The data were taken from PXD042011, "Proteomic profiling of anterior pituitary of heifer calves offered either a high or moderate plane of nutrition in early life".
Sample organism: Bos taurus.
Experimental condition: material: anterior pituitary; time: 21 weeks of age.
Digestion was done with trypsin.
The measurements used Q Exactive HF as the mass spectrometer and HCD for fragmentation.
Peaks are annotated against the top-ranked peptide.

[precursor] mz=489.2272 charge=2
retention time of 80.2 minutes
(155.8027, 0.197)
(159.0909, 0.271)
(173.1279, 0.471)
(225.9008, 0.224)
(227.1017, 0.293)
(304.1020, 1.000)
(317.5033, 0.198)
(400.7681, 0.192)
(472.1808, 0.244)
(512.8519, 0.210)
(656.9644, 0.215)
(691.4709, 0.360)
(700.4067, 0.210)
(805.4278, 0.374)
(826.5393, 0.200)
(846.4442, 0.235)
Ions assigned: [(304.1020, "b3")]
Candidates:
* MGDNAVSQR (tentative, 60%)
* another sequence or form (tentative, 40%)
Precursor neutral mass: 976.440 Da